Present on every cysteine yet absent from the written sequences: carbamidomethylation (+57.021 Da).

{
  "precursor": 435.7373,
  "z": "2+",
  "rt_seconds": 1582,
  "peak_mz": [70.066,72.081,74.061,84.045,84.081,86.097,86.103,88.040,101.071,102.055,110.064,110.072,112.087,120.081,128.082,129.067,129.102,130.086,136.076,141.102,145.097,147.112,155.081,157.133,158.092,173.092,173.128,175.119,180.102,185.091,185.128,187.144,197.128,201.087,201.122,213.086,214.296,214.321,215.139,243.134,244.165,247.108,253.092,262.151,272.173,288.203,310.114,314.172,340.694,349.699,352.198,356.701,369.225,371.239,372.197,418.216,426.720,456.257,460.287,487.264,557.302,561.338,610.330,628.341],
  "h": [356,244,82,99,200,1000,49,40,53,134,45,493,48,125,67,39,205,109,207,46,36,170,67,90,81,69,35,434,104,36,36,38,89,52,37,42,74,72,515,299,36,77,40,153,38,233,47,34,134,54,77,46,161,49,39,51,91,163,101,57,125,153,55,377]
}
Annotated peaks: 175.12 (y1); 272.17 (y2); 369.23 (y3); 456.26 (y4); 557.30 (y5); 628.34 (y6); 243.13 (b2); 314.17 (b3); 158.09 (y1-NH3); 352.20 (y3-NH3); 610.33 (y6-H2O); 215.14 (a2); 145.10 (internal AT-CO); 155.08 (internal AT-H2O); 173.09 (internal AT); 185.09 (internal SP); 201.09 (internal EA); 70.07 (imm(P)); 74.06 (imm(T)); 84.05 (imm(E-H2O)); 86.10 (imm(L/I)); 102.06 (imm(E)); 112.09 (imm(R-NH3))
Proposed peptide: LEATSPPR
Assignment confidence: 0.99
Chemical formula: C37H63N11O13 | Cleavages seen: 6 of 7 | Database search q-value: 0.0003 | Species: Mus musculus | Measured neutral mass: 869.460 Da | Order not fixed by the main ion series: L1-E2

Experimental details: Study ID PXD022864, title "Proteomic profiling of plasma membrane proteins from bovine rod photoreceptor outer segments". Species listed for the study: Bos taurus and Mus musculus. Sample details: material: retina serial section; section number: 2. Digestion of the proteins employed trypsin. Mass spectrometer Q Exactive HF, fragmentation HCD.